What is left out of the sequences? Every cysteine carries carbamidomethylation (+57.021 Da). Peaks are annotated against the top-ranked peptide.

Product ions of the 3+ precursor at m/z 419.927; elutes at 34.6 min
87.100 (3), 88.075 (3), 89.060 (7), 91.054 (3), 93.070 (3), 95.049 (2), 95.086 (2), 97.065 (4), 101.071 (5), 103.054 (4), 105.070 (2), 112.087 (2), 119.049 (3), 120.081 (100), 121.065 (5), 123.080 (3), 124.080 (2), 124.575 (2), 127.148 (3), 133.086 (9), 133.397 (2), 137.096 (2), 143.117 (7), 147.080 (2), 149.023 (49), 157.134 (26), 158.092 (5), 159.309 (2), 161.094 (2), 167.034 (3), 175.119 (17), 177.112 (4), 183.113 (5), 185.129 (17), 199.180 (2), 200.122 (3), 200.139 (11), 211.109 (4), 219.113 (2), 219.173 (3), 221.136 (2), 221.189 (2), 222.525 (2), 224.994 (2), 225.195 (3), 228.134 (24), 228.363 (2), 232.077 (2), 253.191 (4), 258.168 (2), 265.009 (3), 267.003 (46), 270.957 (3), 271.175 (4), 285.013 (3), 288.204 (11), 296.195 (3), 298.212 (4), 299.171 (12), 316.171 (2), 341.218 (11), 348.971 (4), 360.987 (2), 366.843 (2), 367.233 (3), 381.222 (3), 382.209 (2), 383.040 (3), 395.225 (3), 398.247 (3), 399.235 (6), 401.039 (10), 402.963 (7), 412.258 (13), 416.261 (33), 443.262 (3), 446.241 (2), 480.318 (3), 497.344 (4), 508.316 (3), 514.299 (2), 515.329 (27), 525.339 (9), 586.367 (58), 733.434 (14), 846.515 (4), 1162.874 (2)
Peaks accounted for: {"imm Q": 101.07, "imm R-NH3": 112.09, "imm F": 120.08, "a2": 157.13, "y1-NH3": 158.09, "y1": 175.12, "b2": 185.13, "y3-NH3++": 200.12, "LN-CO internal": 200.14, "FA internal": 219.11, "LN internal": 228.13, "y4++": 258.17, "y2-NH3": 271.18, "y2": 288.20, "b3": 298.21, "AVQ internal": 299.17, "LLN internal": 341.22, "b4-NH3": 395.23, "y3-H2O": 398.25, "y3-NH3": 399.24, "b4": 412.26, "y3": 416.26, "NLFA internal": 446.24, "a5": 497.34, "b5-NH3": 508.32, "y4": 515.33, "b5": 525.34, "y5": 586.37, "y6": 733.43, "y7": 846.52}
Candidate: ALLNLFAVQLR
Assignment confidence: confident, 99%
Other candidates: nothing close
Mods: none | Matched intensity: 62% | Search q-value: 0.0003 | Observed mass: 1256.759 Da

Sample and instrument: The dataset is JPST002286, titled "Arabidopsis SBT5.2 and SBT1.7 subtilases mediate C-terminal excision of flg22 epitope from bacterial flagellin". Sample conditions: organism: Arabidopsis thaliana; strain: Columbia; material: native 2D gel piece of submerged culture medium; genotype: wild type; medium: B5 liquid medium with 1% sucrose; extract: in-gel Lys-C/trypsin digest. The protein sample was treated with trypsin for digestion. Mass spectrometer: Q Exactive. Fragmentation method: HCD.